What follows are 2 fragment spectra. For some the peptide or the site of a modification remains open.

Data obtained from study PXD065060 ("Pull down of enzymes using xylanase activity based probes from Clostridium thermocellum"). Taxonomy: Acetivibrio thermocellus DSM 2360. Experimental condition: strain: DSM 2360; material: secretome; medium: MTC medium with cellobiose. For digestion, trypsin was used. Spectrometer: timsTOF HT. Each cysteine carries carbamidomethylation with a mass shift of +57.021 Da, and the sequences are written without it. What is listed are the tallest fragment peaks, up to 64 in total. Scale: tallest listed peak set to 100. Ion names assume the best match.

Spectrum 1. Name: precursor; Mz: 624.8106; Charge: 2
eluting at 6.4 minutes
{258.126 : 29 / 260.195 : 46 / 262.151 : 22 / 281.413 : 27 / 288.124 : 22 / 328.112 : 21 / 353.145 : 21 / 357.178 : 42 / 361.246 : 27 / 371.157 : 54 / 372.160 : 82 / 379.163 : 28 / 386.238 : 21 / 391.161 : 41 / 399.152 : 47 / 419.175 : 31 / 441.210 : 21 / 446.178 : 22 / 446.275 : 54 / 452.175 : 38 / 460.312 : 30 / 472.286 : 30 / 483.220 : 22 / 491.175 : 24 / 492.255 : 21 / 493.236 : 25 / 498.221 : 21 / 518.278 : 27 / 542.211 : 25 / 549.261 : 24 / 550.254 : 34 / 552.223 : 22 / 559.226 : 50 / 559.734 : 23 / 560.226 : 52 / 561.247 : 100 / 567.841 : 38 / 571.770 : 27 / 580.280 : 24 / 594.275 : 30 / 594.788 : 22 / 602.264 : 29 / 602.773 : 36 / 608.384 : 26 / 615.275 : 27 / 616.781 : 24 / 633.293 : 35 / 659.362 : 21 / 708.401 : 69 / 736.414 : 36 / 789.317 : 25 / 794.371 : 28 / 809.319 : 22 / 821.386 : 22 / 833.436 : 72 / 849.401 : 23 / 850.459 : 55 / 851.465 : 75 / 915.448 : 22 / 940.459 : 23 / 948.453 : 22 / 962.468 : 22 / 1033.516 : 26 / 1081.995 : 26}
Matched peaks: 260.195 is y2, 361.246 is y3, 399.152 is b4-NH3, 460.312 is y4, 736.414 is y6, 789.317 is b7, 833.436 is y7, 962.468 is y8, 1033.516 is y9
Ranked matches:
#1 TNAEN(-nh3)EFVTIK | 55%
#2 TN(-nh3)AENEFVTIK | 10%
These differ only in where the modification sits.

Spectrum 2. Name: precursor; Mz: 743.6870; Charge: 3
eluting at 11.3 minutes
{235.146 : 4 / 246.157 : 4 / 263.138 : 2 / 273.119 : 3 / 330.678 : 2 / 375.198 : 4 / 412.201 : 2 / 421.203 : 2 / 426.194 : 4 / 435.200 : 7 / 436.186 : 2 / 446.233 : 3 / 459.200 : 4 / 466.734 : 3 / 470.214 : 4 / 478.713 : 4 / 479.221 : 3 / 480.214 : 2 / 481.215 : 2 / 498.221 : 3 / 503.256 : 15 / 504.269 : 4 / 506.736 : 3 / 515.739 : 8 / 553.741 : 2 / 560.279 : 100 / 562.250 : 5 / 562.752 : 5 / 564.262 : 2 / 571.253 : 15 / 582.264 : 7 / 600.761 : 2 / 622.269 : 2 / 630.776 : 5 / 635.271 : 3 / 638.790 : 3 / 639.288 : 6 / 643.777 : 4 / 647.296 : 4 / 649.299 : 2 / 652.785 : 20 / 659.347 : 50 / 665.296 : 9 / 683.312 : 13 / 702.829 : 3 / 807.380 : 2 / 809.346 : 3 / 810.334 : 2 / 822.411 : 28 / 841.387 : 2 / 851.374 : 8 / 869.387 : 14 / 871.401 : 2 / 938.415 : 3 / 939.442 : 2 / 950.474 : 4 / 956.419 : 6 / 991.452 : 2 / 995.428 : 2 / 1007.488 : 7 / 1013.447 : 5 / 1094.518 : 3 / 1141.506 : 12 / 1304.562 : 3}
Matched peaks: no ion series assigned
Ranked matches: no confident match